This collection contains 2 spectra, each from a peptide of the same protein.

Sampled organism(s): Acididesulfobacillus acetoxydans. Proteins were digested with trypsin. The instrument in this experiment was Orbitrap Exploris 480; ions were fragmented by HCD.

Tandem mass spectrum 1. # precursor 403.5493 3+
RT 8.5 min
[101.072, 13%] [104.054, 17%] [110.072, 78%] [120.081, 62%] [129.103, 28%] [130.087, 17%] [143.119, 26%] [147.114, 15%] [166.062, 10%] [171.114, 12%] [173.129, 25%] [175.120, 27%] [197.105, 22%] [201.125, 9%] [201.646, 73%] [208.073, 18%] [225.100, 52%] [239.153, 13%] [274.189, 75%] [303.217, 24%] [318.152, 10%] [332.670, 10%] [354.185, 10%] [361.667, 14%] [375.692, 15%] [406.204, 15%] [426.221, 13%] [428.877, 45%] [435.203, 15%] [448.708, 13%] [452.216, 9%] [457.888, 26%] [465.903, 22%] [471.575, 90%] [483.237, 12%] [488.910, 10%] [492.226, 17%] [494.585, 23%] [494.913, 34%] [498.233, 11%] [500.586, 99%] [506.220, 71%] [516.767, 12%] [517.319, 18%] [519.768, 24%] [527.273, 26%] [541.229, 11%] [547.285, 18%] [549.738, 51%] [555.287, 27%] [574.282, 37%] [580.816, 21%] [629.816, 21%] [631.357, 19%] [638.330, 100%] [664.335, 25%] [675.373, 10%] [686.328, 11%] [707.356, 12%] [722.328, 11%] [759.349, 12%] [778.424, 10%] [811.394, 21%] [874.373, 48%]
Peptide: VAGGIFHTHNR
Assignment confidence: confident, 99%
Explained peaks: 110.072: Imm-H, 120.081: Imm-F, 143.119: a2, 171.114: b2, 175.120: y1, 332.670: y5++, 406.204: y6++, 426.221: y3, 519.768: y9++, 527.273: y4, 555.287: y10++, 664.335: y5, 811.394: y6

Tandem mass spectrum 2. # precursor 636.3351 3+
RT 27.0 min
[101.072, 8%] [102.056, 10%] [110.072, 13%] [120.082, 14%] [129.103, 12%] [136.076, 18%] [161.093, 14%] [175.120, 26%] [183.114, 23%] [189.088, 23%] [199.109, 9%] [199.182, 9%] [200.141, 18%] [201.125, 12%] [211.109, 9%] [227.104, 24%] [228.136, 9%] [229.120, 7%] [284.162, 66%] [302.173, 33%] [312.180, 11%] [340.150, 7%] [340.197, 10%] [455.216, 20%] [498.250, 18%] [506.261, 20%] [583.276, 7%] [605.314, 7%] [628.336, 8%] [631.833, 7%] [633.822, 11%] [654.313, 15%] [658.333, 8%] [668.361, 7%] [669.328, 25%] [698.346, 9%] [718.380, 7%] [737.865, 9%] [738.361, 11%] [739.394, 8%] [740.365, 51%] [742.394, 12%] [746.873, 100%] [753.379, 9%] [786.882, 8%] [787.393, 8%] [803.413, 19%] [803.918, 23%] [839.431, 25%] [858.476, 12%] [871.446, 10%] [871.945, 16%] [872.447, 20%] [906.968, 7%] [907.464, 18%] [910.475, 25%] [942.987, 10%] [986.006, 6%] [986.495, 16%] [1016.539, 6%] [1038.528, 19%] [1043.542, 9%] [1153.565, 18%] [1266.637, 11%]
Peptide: TSILPELDQAVAYGHHR
Assignment confidence: confident, 99%
Explained peaks: 101.072: Imm-Q, 102.056: Imm-E, 110.072: Imm-H, 136.076: Imm-Y, 161.093: a2, 175.120: y1, 183.114: int(SI-H2O), 189.088: b2, 199.109: int(PE-CO), 201.125: int(SI), 227.104: int(PE), 229.120: int(LD), 284.162: b3-H2O, 302.173: b3, 312.180: y2, 455.216: int(PELD), 506.261: y4, 583.276: int(PELDQ), 633.822: y11++, 654.313: int(PELDQA), 669.328: y5, 698.346: y12++, 737.865: y13-H2O++, 738.361: y13-NH3++, 740.365: y6, 746.873: y13++, 803.413: y14++, 803.918: y14++ isotope, 839.431: y7, 910.475: y8, 1038.528: y9, 1153.565: y10, 1266.637: y11

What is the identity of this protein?
Cobalt-precorrin-5B C(1)-methyltransferase (cbiD, A0A8S0WZD1).

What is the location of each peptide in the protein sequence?
TSILPELDQAVAYGHHR (233-249), VAGGIFHTHNR (307-317).

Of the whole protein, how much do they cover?
The covered part amounts to 28 of 418 residues (7%).